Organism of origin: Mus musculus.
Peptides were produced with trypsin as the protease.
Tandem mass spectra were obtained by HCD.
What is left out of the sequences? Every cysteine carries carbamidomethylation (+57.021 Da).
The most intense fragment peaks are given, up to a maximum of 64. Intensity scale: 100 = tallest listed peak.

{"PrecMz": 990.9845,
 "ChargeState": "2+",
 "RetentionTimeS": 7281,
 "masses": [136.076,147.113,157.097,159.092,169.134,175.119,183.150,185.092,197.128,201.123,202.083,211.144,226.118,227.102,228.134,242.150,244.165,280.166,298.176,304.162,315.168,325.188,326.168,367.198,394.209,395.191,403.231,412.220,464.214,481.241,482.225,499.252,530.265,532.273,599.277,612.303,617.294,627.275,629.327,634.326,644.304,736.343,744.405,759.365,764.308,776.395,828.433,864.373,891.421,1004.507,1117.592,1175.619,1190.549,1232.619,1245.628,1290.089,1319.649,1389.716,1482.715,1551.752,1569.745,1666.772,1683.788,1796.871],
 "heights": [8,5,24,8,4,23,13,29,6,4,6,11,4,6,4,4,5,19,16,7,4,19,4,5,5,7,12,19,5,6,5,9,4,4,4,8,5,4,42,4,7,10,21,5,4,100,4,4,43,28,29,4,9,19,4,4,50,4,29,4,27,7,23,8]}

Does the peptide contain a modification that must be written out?
None to report.

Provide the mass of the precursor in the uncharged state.
From (m/z − 1.00728) × 2 we get 1979.954 Da.

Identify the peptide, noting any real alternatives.
  SPLNSYSDLIDFPEVER (prob. 99%)

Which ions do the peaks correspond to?
136.076 Imm-Y, 157.097 a2, 175.119 y1, 183.150 internal PL-CO, 185.092 b2, 202.083 internal NS, 211.144 internal PL, 227.102 internal PE, 228.134 internal LN, 280.166 b3-H2O, 298.176 b3, 304.162 y2, 315.168 internal LNS, 325.188 internal PLN, 394.209 b4-H2O, 395.191 b4-NH3, 403.231 y3, 412.220 b4, 481.241 b5-H2O, 482.225 b5-NH3, 499.252 b5, 532.273 y4, 612.303 y5-NH3, 629.327 y5, 644.304 b6-H2O, 759.365 y6-NH3, 776.395 y6, 864.373 b8, 891.421 y7, 1004.507 y8, 1117.592 y9, 1232.619 y10, 1319.649 y11, 1482.715 y12, 1569.745 y13, 1666.772 y14-NH3, 1683.788 y14, 1796.871 y15

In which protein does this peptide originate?
Interferon-induced protein with tetratricopeptide repeats 3 (Ifit3, Q64345), residues 327 to 343 (other genes whose proteins hold it: 1).

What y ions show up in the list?
y1, y2, y3, y4, y5, y6, y7, y8, y9, y10, y11, y12, y13, y14 and y15.

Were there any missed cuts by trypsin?
Count: 0.